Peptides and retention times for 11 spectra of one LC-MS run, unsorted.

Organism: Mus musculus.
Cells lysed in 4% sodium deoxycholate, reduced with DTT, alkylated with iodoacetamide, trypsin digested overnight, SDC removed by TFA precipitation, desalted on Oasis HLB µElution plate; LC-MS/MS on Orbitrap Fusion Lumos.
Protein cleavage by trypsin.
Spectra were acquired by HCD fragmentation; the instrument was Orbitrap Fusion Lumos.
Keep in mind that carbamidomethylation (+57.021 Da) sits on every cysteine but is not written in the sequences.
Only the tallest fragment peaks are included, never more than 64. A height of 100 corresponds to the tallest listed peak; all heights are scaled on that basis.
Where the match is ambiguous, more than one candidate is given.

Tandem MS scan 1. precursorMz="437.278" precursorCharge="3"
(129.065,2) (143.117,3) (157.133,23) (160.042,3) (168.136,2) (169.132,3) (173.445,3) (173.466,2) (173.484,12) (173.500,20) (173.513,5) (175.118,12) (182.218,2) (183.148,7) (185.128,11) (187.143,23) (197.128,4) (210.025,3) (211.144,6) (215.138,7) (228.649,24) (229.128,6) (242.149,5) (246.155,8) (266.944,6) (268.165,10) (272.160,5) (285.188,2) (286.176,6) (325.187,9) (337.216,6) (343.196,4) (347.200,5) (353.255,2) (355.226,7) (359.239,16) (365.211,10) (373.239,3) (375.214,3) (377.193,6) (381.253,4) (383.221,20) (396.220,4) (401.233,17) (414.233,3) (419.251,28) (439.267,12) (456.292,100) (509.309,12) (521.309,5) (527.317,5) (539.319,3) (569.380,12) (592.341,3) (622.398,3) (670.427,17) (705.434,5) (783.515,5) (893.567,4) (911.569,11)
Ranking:
1) ALTLGALTLPLAR (99%)
Peak assignments:
(129.065,2)(GA internal) (143.117,3)(?) (157.133,23)(a2) (160.042,3)(?) (168.136,2)(?) (169.132,3)(?) (173.445,3)(?) (173.466,2)(?) (173.484,12)(?) (173.500,20)(?) (173.513,5)(?) (175.118,12)(y1) (182.218,2)(?) (183.148,7)(LP-CO internal) (185.128,11)(b2) (187.143,23)(LT-CO internal) (197.128,4)(LT-H2O internal) (210.025,3)(?) (211.144,6)(LP internal) (215.138,7)(LT internal) (228.649,24)(y4^2) (229.128,6)(y2-NH3) (242.149,5)(LGA internal) (246.155,8)(y2) (266.944,6)(?) (268.165,10)(b3-H2O) (272.160,5)(TLG internal) (285.188,2)(y5^2) (286.176,6)(b3) (325.187,9)(?) (337.216,6)(?) (343.196,4)(TLGA internal) (347.200,5)(?) (353.255,2)(?) (355.226,7)(?) (359.239,16)(y3) (365.211,10)(?) (373.239,3)(?) (375.214,3)(?) (377.193,6)(?) (381.253,4)(b4-H2O) (383.221,20)(?) (396.220,4)(?) (401.233,17)(?) (414.233,3)(?) (419.251,28)(?) (439.267,12)(y4-NH3) (456.292,100)(y4) (509.309,12)(b6-H2O) (521.309,5)(?) (527.317,5)(b6) (539.319,3)(?) (569.380,12)(y5) (592.341,3)(?) (622.398,3)(b7-H2O) (670.427,17)(y6) (705.434,5)(?) (783.515,5)(y7) (893.567,4)(y9-H2O) (911.569,11)(y9)
tR = 167.8 min

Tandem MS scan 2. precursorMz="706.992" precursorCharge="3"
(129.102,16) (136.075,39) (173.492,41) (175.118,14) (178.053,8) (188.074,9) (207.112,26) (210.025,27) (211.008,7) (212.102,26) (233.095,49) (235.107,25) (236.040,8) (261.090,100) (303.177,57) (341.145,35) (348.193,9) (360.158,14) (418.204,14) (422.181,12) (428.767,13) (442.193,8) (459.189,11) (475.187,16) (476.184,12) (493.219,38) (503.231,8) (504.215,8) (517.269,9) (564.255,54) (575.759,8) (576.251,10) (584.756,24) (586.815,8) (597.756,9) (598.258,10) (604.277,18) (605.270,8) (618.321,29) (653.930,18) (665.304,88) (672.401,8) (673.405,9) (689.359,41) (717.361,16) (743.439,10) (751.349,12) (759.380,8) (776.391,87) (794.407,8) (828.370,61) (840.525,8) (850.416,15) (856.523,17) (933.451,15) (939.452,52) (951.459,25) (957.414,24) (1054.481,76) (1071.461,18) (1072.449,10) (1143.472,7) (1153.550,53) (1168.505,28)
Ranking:
1) AYIKDCVTPNEYTAACSR (99%)
Peak assignments:
(129.102,16)(?) (136.075,39)(imm Y) (173.492,41)(?) (175.118,14)(y1) (178.053,8)(?) (188.074,9)(?) (207.112,26)(a2) (210.025,27)(?) (211.008,7)(?) (212.102,26)(?) (233.095,49)(?) (235.107,25)(b2) (236.040,8)(?) (261.090,100)(?) (303.177,57)(?) (341.145,35)(PNE internal) (348.193,9)(b3) (360.158,14)(?) (418.204,14)(?) (422.181,12)(y3) (428.767,13)(?) (442.193,8)(TPNE internal) (459.189,11)(?) (475.187,16)(?) (476.184,12)(y4-NH3) (493.219,38)(y4) (503.231,8)(KDCV internal) (504.215,8)(?) (517.269,9)(?) (564.255,54)(y5) (575.759,8)(y10-H2O^2) (576.251,10)(y10-NH3^2) (584.756,24)(y10^2) (586.815,8)(?) (597.756,9)(?) (598.258,10)(?) (604.277,18)(?) (605.270,8)(?) (618.321,29)(?) (653.930,18)(?) (665.304,88)(y6) (672.401,8)(?) (673.405,9)(?) (689.359,41)(?) (717.361,16)(?) (743.439,10)(?) (751.349,12)(b6) (759.380,8)(?) (776.391,87)(?) (794.407,8)(?) (828.370,61)(y7) (840.525,8)(?) (850.416,15)(b7) (856.523,17)(?) (933.451,15)(b8-H2O) (939.452,52)(?) (951.459,25)(b8) (957.414,24)(y8) (1054.481,76)(?) (1071.461,18)(y9) (1072.449,10)(?) (1143.472,7)(?) (1153.550,53)(?) (1168.505,28)(y10)
tR = 69.2 min

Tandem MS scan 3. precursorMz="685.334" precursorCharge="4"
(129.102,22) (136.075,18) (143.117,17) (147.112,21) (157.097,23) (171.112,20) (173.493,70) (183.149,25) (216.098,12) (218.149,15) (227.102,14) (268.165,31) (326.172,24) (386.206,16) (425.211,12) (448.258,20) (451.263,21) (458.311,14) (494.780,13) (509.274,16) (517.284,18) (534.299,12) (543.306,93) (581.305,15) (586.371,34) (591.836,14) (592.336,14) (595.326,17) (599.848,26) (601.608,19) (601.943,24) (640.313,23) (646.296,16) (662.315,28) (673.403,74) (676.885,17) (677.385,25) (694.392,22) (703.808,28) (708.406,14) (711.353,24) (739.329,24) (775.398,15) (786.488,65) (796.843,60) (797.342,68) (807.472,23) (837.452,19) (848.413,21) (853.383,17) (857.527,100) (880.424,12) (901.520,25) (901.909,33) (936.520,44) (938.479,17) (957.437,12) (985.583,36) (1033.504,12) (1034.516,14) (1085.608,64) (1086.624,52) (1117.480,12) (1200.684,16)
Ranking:
1) VGSTVHLIEPLDADEEGQHAMYQAK (99%)
Peak assignments:
(129.102,22)(a2) (136.075,18)(imm Y) (143.117,17)(?) (147.112,21)(y1) (157.097,23)(b2) (171.112,20)(?) (173.493,70)(?) (183.149,25)(?) (216.098,12)(?) (218.149,15)(y2) (227.102,14)(?) (268.165,31)(?) (326.172,24)(PLD internal) (386.206,16)(?) (425.211,12)(?) (448.258,20)(?) (451.263,21)(?) (458.311,14)(?) (494.780,13)(?) (509.274,16)(y4) (517.284,18)(b10^2) (534.299,12)(?) (543.306,93)(?) (581.305,15)(b6) (586.371,34)(?) (591.836,14)(?) (592.336,14)(?) (595.326,17)(?) (599.848,26)(?) (601.608,19)(y16^3) (601.943,24)(y16^3 M+1) (640.313,23)(y5) (646.296,16)(y11^2) (662.315,28)(?) (673.403,74)(?) (676.885,17)(?) (677.385,25)(?) (694.392,22)(b7) (703.808,28)(y12^2) (708.406,14)(?) (711.353,24)(y6) (739.329,24)(y13^2) (775.398,15)(?) (786.488,65)(?) (796.843,60)(y14^2) (797.342,68)(y14^2 M+1) (807.472,23)(b8) (837.452,19)(?) (848.413,21)(y7) (853.383,17)(y15^2) (857.527,100)(?) (880.424,12)(y24^3) (901.520,25)(?) (901.909,33)(y16^2) (936.520,44)(b9) (938.479,17)(?) (957.437,12)(y17-H2O^2) (985.583,36)(?) (1033.504,12)(y9) (1034.516,14)(y9 M+1) (1085.608,64)(?) (1086.624,52)(?) (1117.480,12)(?) (1200.684,16)(?)
Probable co-eluting peptide: AVNTQALSGAGILR [z=2] - 171.112 b2, 386.206 b4, 458.311 y4, 586.371 y6, 673.403 y7, 786.488 y8, 857.527 y9, 985.583 y10
tR = 101.3 min

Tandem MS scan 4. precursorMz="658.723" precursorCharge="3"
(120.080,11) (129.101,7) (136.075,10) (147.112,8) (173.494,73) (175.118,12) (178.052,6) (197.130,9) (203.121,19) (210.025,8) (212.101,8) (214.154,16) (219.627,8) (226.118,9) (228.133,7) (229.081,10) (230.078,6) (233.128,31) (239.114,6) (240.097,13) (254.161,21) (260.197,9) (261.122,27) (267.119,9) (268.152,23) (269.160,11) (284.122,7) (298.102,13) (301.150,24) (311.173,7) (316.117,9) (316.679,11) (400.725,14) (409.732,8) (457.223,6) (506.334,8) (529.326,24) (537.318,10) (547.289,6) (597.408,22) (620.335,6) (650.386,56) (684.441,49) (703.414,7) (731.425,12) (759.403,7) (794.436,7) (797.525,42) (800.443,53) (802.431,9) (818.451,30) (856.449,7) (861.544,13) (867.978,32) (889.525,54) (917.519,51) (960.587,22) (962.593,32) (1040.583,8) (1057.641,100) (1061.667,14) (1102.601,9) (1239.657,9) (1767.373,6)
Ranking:
1) RPSPPPVSVPYLSPLVLR (99%)
Peak assignments:
(120.080,11)(?) (129.101,7)(?) (136.075,10)(imm Y) (147.112,8)(?) (173.494,73)(?) (175.118,12)(y1) (178.052,6)(?) (197.130,9)(PV internal) (203.121,19)(?) (210.025,8)(?) (212.101,8)(?) (214.154,16)(?) (219.627,8)(b4^2) (226.118,9)(?) (228.133,7)(?) (229.081,10)(?) (230.078,6)(?) (233.128,31)(PY-CO internal) (239.114,6)(?) (240.097,13)(?) (254.161,21)(b2) (260.197,9)(?) (261.122,27)(PY internal) (267.119,9)(?) (268.152,23)(b5^2) (269.160,11)(?) (284.122,7)(?) (298.102,13)(?) (301.150,24)(?) (311.173,7)(?) (316.117,9)(?) (316.679,11)(b6^2) (400.725,14)(b8-H2O^2) (409.732,8)(b8^2) (457.223,6)(?) (506.334,8)(?) (529.326,24)(y9^2) (537.318,10)(?) (547.289,6)(?) (597.408,22)(y5) (620.335,6)(?) (650.386,56)(?) (684.441,49)(y6) (703.414,7)(?) (731.425,12)(b7) (759.403,7)(?) (794.436,7)(?) (797.525,42)(y7) (800.443,53)(b8-H2O) (802.431,9)(?) (818.451,30)(b8) (856.449,7)(?) (861.544,13)(?) (867.978,32)(?) (889.525,54)(a9) (917.519,51)(b9) (960.587,22)(y8) (962.593,32)(?) (1040.583,8)(?) (1057.641,100)(y9) (1061.667,14)(?) (1102.601,9)(?) (1239.657,9)(?) (1767.373,6)(?)
tR = 150.8 min

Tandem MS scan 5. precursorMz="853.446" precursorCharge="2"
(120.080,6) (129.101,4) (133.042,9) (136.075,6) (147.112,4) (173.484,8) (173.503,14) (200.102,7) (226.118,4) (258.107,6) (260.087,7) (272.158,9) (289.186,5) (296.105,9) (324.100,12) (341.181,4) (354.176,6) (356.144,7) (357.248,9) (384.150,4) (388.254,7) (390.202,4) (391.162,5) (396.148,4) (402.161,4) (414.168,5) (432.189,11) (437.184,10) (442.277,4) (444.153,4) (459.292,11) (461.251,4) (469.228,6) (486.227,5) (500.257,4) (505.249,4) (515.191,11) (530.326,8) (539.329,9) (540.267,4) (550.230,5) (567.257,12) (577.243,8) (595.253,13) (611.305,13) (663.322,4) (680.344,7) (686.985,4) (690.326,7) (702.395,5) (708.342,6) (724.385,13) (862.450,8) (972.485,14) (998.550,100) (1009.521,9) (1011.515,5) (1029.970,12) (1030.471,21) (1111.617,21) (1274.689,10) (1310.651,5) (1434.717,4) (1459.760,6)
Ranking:
1) TGLCYLPEELAALQK (99%)
Peak assignments:
(120.080,6)(?) (129.101,4)(y1-H2O) (133.042,9)(imm C(cam)) (136.075,6)(imm Y) (147.112,4)(y1) (173.484,8)(?) (173.503,14)(?) (200.102,7)(?) (226.118,4)(?) (258.107,6)(?) (260.087,7)(?) (272.158,9)(b3) (289.186,5)(?) (296.105,9)(?) (324.100,12)(?) (341.181,4)(?) (354.176,6)(?) (356.144,7)(PEE internal) (357.248,9)(?) (384.150,4)(?) (388.254,7)(y3) (390.202,4)(?) (391.162,5)(?) (396.148,4)(?) (402.161,4)(?) (414.168,5)(?) (432.189,11)(b4) (437.184,10)(LCY internal) (442.277,4)(?) (444.153,4)(?) (459.292,11)(y4) (461.251,4)(?) (469.228,6)(LPEE internal) (486.227,5)(?) (500.257,4)(?) (505.249,4)(?) (515.191,11)(?) (530.326,8)(y5) (539.329,9)(?) (540.267,4)(PEELA internal) (550.230,5)(?) (567.257,12)(a5) (577.243,8)(b5-H2O) (595.253,13)(b5) (611.305,13)(PEELAA internal) (663.322,4)(?) (680.344,7)(a6) (686.985,4)(?) (690.326,7)(b6-H2O) (702.395,5)(?) (708.342,6)(b6) (724.385,13)(?) (862.450,8)(?) (972.485,14)(?) (998.550,100)(y9) (1009.521,9)(?) (1011.515,5)(?) (1029.970,12)(?) (1030.471,21)(?) (1111.617,21)(y10) (1274.689,10)(y11) (1310.651,5)(?) (1434.717,4)(y12) (1459.760,6)(?)
tR = 153.3 min

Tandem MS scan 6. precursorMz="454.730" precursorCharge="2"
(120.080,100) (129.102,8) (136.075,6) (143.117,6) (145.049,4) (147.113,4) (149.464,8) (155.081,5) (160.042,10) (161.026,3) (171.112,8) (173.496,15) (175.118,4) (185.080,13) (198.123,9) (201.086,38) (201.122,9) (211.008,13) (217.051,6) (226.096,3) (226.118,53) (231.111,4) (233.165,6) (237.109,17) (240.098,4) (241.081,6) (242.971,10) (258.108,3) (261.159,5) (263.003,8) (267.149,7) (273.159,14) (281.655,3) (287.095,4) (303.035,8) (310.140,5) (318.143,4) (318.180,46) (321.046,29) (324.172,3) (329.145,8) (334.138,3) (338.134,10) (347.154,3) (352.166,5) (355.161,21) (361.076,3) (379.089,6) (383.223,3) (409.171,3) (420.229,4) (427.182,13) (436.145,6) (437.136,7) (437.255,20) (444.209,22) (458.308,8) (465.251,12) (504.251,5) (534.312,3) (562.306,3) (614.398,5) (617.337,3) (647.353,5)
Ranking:
1) LGFFPQEA (90%)
Peak assignments:
(120.080,100)(imm F) (129.102,8)(?) (136.075,6)(?) (143.117,6)(a2) (145.049,4)(?) (147.113,4)(?) (149.464,8)(?) (155.081,5)(?) (160.042,10)(?) (161.026,3)(?) (171.112,8)(b2) (173.496,15)(?) (175.118,4)(?) (185.080,13)(?) (198.123,9)(?) (201.086,38)(y2-H2O) (201.122,9)(?) (211.008,13)(?) (217.051,6)(?) (226.096,3)(?) (226.118,53)(?) (231.111,4)(?) (233.165,6)(?) (237.109,17)(?) (240.098,4)(?) (241.081,6)(?) (242.971,10)(?) (258.108,3)(?) (261.159,5)(?) (263.003,8)(?) (267.149,7)(?) (273.159,14)(?) (281.655,3)(?) (287.095,4)(?) (303.035,8)(?) (310.140,5)(?) (318.143,4)(?) (318.180,46)(b3) (321.046,29)(?) (324.172,3)(?) (329.145,8)(y3-H2O) (334.138,3)(?) (338.134,10)(?) (347.154,3)(y3) (352.166,5)(GFF internal) (355.161,21)(PQE internal) (361.076,3)(?) (379.089,6)(?) (383.223,3)(?) (409.171,3)(?) (420.229,4)(?) (427.182,13)(y4-NH3) (436.145,6)(?) (437.136,7)(?) (437.255,20)(a4) (444.209,22)(y4) (458.308,8)(?) (465.251,12)(b4) (504.251,5)(?) (534.312,3)(?) (562.306,3)(b5) (614.398,5)(?) (617.337,3)(?) (647.353,5)(?)
tR = 135.9 min

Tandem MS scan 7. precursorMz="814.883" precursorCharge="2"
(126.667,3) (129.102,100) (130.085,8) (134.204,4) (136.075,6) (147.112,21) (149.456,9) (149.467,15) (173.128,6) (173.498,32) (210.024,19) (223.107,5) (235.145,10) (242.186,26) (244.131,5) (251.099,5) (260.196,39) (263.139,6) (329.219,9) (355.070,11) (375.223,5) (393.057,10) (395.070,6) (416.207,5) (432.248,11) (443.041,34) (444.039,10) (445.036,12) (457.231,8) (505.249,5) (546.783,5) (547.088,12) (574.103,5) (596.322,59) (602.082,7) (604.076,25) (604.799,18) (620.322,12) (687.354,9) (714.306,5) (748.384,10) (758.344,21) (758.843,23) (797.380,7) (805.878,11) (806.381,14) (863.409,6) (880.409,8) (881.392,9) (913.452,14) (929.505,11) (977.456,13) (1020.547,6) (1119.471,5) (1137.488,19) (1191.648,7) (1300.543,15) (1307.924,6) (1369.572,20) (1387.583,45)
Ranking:
1) LKSYCNDQSTGDIK (99%)
Peak assignments:
(126.667,3)(?) (129.102,100)(y1-H2O) (130.085,8)(y1-NH3) (134.204,4)(?) (136.075,6)(imm Y) (147.112,21)(y1) (149.456,9)(?) (149.467,15)(?) (173.128,6)(?) (173.498,32)(?) (210.024,19)(?) (223.107,5)(?) (235.145,10)(?) (242.186,26)(b2) (244.131,5)(?) (251.099,5)(?) (260.196,39)(y2) (263.139,6)(?) (329.219,9)(b3) (355.070,11)(?) (375.223,5)(y3) (393.057,10)(?) (395.070,6)(?) (416.207,5)(?) (432.248,11)(y4) (443.041,34)(?) (444.039,10)(?) (445.036,12)(?) (457.231,8)(?) (505.249,5)(?) (546.783,5)(?) (547.088,12)(?) (574.103,5)(?) (596.322,59)(?) (602.082,7)(?) (604.076,25)(?) (604.799,18)(?) (620.322,12)(y6) (687.354,9)(?) (714.306,5)(?) (748.384,10)(y7) (758.344,21)(y13^2) (758.843,23)(y13^2 M+1) (797.380,7)(?) (805.878,11)(parent-H2O^2) (806.381,14)(parent-NH3^2) (863.409,6)(y8) (880.409,8)(?) (881.392,9)(b7) (913.452,14)(?) (929.505,11)(?) (977.456,13)(y9) (1020.547,6)(?) (1119.471,5)(y10-H2O) (1137.488,19)(y10) (1191.648,7)(?) (1300.543,15)(y11) (1307.924,6)(?) (1369.572,20)(b12) (1387.583,45)(y12)
tR = 31.3 min

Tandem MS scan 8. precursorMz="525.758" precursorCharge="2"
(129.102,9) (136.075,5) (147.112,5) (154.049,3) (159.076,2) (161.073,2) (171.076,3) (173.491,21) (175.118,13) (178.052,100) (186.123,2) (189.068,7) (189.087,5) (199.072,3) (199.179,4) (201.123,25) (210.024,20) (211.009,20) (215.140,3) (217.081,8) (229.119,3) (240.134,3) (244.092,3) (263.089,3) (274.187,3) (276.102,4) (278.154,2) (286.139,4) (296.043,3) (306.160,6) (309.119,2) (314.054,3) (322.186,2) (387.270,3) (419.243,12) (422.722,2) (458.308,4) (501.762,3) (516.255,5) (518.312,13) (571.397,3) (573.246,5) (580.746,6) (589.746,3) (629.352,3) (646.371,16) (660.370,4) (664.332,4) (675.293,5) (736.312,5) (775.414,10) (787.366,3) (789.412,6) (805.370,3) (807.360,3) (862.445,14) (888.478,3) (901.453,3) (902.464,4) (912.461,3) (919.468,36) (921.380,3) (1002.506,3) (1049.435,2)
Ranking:
1) MGSEQVLMR (99%)
Peak assignments:
(129.102,9)(?) (136.075,5)(?) (147.112,5)(?) (154.049,3)(?) (159.076,2)(?) (161.073,2)(a2) (171.076,3)(?) (173.491,21)(?) (175.118,13)(y1) (178.052,100)(?) (186.123,2)(?) (189.068,7)(b2) (189.087,5)(?) (199.072,3)(?) (199.179,4)(?) (201.123,25)(?) (210.024,20)(?) (211.009,20)(?) (215.140,3)(?) (217.081,8)(?) (229.119,3)(?) (240.134,3)(?) (244.092,3)(?) (263.089,3)(?) (274.187,3)(?) (276.102,4)(b3) (278.154,2)(?) (286.139,4)(?) (296.043,3)(?) (306.160,6)(y2) (309.119,2)(?) (314.054,3)(?) (322.186,2)(?) (387.270,3)(?) (419.243,12)(y3) (422.722,2)(y7-H2O^2) (458.308,4)(?) (501.762,3)(?) (516.255,5)(?) (518.312,13)(y4) (571.397,3)(?) (573.246,5)(?) (580.746,6)(?) (589.746,3)(?) (629.352,3)(?) (646.371,16)(y5) (660.370,4)(?) (664.332,4)(?) (675.293,5)(?) (736.312,5)(?) (775.414,10)(y6) (787.366,3)(?) (789.412,6)(?) (805.370,3)(?) (807.360,3)(?) (862.445,14)(y7) (888.478,3)(?) (901.453,3)(y8-H2O) (902.464,4)(?) (912.461,3)(?) (919.468,36)(y8) (921.380,3)(?) (1002.506,3)(?) (1049.435,2)(?)
tR = 62.1 min

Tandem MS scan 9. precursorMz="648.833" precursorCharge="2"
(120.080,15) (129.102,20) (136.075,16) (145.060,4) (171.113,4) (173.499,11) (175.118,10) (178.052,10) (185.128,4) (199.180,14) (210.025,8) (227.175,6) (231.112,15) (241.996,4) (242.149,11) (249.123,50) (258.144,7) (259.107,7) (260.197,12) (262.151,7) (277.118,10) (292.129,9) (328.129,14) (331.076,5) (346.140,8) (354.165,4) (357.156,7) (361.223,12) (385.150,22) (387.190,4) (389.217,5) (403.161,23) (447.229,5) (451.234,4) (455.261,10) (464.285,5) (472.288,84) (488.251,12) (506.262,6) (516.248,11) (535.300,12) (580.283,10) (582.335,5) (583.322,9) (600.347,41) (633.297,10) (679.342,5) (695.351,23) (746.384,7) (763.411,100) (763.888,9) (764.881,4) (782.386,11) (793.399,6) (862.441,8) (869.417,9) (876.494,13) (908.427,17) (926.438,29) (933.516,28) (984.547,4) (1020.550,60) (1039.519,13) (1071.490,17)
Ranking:
1) EFSGLYQPLSR (99%)
Peak assignments:
(120.080,15)(imm F) (129.102,20)(?) (136.075,16)(imm Y) (145.060,4)(SG internal) (171.113,4)(GL internal) (173.499,11)(?) (175.118,10)(y1) (178.052,10)(?) (185.128,4)(?) (199.180,14)(?) (210.025,8)(?) (227.175,6)(?) (231.112,15)(?) (241.996,4)(?) (242.149,11)(?) (249.123,50)(a2) (258.144,7)(SGL internal) (259.107,7)(b2-H2O) (260.197,12)(?) (262.151,7)(y2) (277.118,10)(b2) (292.129,9)(YQ internal) (328.129,14)(?) (331.076,5)(?) (346.140,8)(b3-H2O) (354.165,4)(?) (357.156,7)(?) (361.223,12)(?) (385.150,22)(?) (387.190,4)(?) (389.217,5)(?) (403.161,23)(b4-H2O) (447.229,5)(?) (451.234,4)(?) (455.261,10)(y4-NH3) (464.285,5)(?) (472.288,84)(y4) (488.251,12)(?) (506.262,6)(?) (516.248,11)(b5-H2O) (535.300,12)(?) (580.283,10)(?) (582.335,5)(y5-H2O) (583.322,9)(y5-NH3) (600.347,41)(y5) (633.297,10)(?) (679.342,5)(?) (695.351,23)(?) (746.384,7)(y6-NH3) (763.411,100)(y6) (763.888,9)(?) (764.881,4)(?) (782.386,11)(?) (793.399,6)(?) (862.441,8)(?) (869.417,9)(?) (876.494,13)(y7) (908.427,17)(?) (926.438,29)(?) (933.516,28)(y8) (984.547,4)(?) (1020.550,60)(y9) (1039.519,13)(?) (1071.490,17)(?)
tR = 104.1 min

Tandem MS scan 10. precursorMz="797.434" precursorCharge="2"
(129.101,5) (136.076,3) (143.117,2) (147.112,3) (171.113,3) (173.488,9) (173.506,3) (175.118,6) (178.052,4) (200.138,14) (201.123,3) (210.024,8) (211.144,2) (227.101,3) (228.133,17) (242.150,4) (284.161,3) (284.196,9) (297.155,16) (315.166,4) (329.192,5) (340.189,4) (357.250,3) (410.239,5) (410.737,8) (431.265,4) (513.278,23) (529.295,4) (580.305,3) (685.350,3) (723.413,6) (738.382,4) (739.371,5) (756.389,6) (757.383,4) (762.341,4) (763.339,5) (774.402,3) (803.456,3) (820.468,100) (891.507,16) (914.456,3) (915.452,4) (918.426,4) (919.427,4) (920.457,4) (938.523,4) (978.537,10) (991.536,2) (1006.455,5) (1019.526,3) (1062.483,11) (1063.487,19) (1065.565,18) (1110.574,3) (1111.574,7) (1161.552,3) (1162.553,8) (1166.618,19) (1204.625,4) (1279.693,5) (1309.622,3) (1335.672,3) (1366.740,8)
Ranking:
1) NLSLTSSAPPLPSPGR (99%)
Peak assignments:
(129.101,5)(?) (136.076,3)(?) (143.117,2)(?) (147.112,3)(?) (171.113,3)(?) (173.488,9)(?) (173.506,3)(?) (175.118,6)(y1) (178.052,4)(?) (200.138,14)(a2) (201.123,3)(LS internal) (210.024,8)(?) (211.144,2)(PL internal) (227.101,3)(?) (228.133,17)(b2) (242.150,4)(?) (284.161,3)(?) (284.196,9)(?) (297.155,16)(b3-H2O) (315.166,4)(b3) (329.192,5)(y3) (340.189,4)(?) (357.250,3)(?) (410.239,5)(b4-H2O) (410.737,8)(y8^2) (431.265,4)(?) (513.278,23)(y5) (529.295,4)(b5) (580.305,3)(?) (685.350,3)(b7-H2O) (723.413,6)(y7) (738.382,4)(?) (739.371,5)(?) (756.389,6)(b8-H2O) (757.383,4)(b8-NH3) (762.341,4)(?) (763.339,5)(?) (774.402,3)(b8) (803.456,3)(y8-NH3) (820.468,100)(y8) (891.507,16)(y9) (914.456,3)(?) (915.452,4)(?) (918.426,4)(?) (919.427,4)(?) (920.457,4)(?) (938.523,4)(?) (978.537,10)(y10) (991.536,2)(?) (1006.455,5)(?) (1019.526,3)(?) (1062.483,11)(?) (1063.487,19)(?) (1065.565,18)(y11) (1110.574,3)(?) (1111.574,7)(?) (1161.552,3)(?) (1162.553,8)(?) (1166.618,19)(y12) (1204.625,4)(?) (1279.693,5)(y13) (1309.622,3)(?) (1335.672,3)(?) (1366.740,8)(y14)
tR = 112.4 min

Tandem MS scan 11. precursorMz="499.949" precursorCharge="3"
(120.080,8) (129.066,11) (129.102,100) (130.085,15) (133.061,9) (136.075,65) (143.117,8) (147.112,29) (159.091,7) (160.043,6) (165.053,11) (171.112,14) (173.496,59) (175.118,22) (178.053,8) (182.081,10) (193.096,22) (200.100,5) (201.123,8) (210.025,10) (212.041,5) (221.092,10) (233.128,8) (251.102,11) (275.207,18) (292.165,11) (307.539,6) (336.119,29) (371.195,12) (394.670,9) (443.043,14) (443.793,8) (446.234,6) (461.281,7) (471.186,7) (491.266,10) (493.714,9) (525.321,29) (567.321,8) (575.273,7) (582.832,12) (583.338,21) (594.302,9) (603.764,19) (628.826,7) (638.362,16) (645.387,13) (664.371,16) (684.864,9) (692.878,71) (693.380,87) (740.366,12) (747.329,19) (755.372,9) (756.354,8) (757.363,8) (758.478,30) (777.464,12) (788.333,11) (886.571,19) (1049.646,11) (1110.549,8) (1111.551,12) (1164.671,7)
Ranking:
1) IGYDYKLEQIKK (99%)
Peak assignments:
(120.080,8)(?) (129.066,11)(?) (129.102,100)(y1-H2O) (130.085,15)(y1-NH3) (133.061,9)(?) (136.075,65)(imm Y) (143.117,8)(a2) (147.112,29)(y1) (159.091,7)(?) (160.043,6)(?) (165.053,11)(?) (171.112,14)(b2) (173.496,59)(?) (175.118,22)(?) (178.053,8)(?) (182.081,10)(?) (193.096,22)(?) (200.100,5)(?) (201.123,8)(?) (210.025,10)(?) (212.041,5)(?) (221.092,10)(?) (233.128,8)(?) (251.102,11)(?) (275.207,18)(y2) (292.165,11)(?) (307.539,6)(?) (336.119,29)(GYD internal) (371.195,12)(LEQ internal) (394.670,9)(?) (443.043,14)(?) (443.793,8)(y7^2) (446.234,6)(?) (461.281,7)(?) (471.186,7)(?) (491.266,10)(?) (493.714,9)(?) (525.321,29)(y8^2) (567.321,8)(?) (575.273,7)(?) (582.832,12)(y9^2) (583.338,21)(?) (594.302,9)(?) (603.764,19)(?) (628.826,7)(?) (638.362,16)(?) (645.387,13)(y5) (664.371,16)(y10^2) (684.864,9)(?) (692.878,71)(y11^2) (693.380,87)(y11^2 M+1) (740.366,12)(b6) (747.329,19)(?) (755.372,9)(?) (756.354,8)(?) (757.363,8)(?) (758.478,30)(y6) (777.464,12)(?) (788.333,11)(?) (886.571,19)(y7) (1049.646,11)(y8) (1110.549,8)(b9) (1111.551,12)(?) (1164.671,7)(y9)
tR = 65.0 min